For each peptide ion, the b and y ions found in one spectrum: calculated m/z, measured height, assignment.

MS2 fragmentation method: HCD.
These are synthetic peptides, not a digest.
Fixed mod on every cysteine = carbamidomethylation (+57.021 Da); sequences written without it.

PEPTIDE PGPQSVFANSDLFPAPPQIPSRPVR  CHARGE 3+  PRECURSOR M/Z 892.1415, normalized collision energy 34
155.081 194 b2
175.119 253 y1
252.134 41 b3
356.217 61 y6^2
371.240 75 y3
380.193 340 b4
412.759 28 y7^2
467.225 86 b5
525.314 46 y9^2
566.293 63 b6
573.841 478 y10^2
657.886 475 y12^2
711.426 79 y6
713.362 59 b7
731.420 164 y13^2
787.962 703 y14^2
845.475 66 y15^2
888.991 157 y16^2
898.442 40 b9
946.013 287 y17^2
981.531 409 y18^2
1049.621 53 y9
1055.066 999 y19^2
1104.600 392 y20^2
1146.674 163 y10
1148.116 738 y21^2
1212.145 160 y22^2
1260.672 93 y23^2
1289.182 283 y24^2
1314.764 142 y12
1360.653 24 b13

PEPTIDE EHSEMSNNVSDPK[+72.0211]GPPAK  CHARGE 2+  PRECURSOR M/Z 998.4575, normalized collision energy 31
147.113 33 y1
267.109 430 b2
315.203 134 y3
354.141 120 b3
412.255 399 y4
469.277 361 y5
483.183 265 b4
614.224 119 b5
669.393 21 y6
701.256 51 b6
766.446 999 y7
815.299 38 b7
841.360 17 b15^2
881.473 162 y8
929.342 87 b8
933.936 49 y17^2
968.505 172 y9
1028.410 87 b9
1067.573 83 y10
1115.442 8 b10
1181.616 45 y11
1230.469 264 b11
1382.691 231 y13
1513.732 49 y14
1642.774 68 y15
1729.806 113 y16

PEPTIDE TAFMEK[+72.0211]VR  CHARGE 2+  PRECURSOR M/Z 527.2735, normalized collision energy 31
173.092 766 b2
175.119 250 y1
274.187 109 y2
320.160 214 b3
367.697 34 y5^2
440.218 4 b7^2
441.231 125 y6^2
451.201 8 b4
474.303 339 y3
603.346 812 y4
734.387 957 y5
879.428 5 b7
881.455 999 y6
952.492 95 y7

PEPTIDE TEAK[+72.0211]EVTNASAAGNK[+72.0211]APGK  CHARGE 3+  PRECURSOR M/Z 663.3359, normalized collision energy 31
147.113 491 y1
204.134 164 y2
231.098 213 b2
286.674 6 y5^2
301.187 999 y3
302.135 88 b3
343.695 28 y6^2
372.224 484 y4
407.725 119 y8^2
473.230 179 b8^2
502.251 196 b4
522.278 21 y11^2
552.264 83 b10^2
631.293 261 b5
686.383 78 y6
730.362 255 b6
743.405 448 y7
814.442 229 y8
831.409 54 b7
885.479 113 y9
892.937 8 b17^2
945.452 13 b8
972.511 143 y10
1016.490 30 b9
1043.548 92 y11
1258.639 13 y13

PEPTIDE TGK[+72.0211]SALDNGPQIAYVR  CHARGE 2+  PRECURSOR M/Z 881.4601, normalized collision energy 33
159.076 76 b2
175.119 999 y1
274.187 178 y2
359.193 648 b3
437.251 274 y3
446.225 92 b4
452.256 641 y8^2
508.288 479 y4
517.262 99 b5
621.372 105 y5
702.367 502 y13^2
846.483 253 y7
903.505 602 y8
1017.548 608 y9
1132.575 864 y10
1245.659 508 y11
1316.696 435 y12
1403.728 647 y13
1587.801 105 b15

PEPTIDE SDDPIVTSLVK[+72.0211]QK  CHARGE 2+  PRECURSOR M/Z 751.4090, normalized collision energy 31
147.113 652 y1
203.066 126 b2
275.171 39 y2
318.093 240 b3
415.146 340 b4
475.287 652 y3
528.230 325 b5
574.356 155 y4
592.866 154 y10^2
614.327 44 b11^2
627.298 31 b6
728.346 113 b7
774.472 215 y6
875.520 999 y7
928.462 47 b9
974.588 575 y8
1087.672 68 y9
1184.725 189 y10

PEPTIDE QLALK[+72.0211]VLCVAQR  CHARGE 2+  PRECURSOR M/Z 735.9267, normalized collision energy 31
175.119 999 y1
242.150 508 b2
303.178 192 y2
313.187 377 b3
374.215 92 y3
426.271 170 b4
473.283 202 y4
626.387 37 b5
633.314 202 y5
746.398 48 y6

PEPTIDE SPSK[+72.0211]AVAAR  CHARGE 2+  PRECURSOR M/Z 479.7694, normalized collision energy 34
175.119 500 y1
185.092 379 b2
246.156 55 y2
272.124 53 b3
317.193 200 y3
344.211 24 y6^2
387.727 32 y7^2
416.262 344 y4
436.253 358 y8^2
472.240 56 b4
487.299 851 y5
543.277 45 b5
642.346 35 b6
687.415 536 y6
774.447 999 y7
784.420 59 b8
871.500 27 y8

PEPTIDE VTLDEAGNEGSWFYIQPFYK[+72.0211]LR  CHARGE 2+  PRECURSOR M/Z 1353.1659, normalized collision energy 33
175.119 999 y1
201.123 206 b2
288.203 236 y2
314.207 566 b3
895.504 934 y6
929.421 198 b9
1023.562 380 y7
1299.710 408 y9
1446.778 357 y10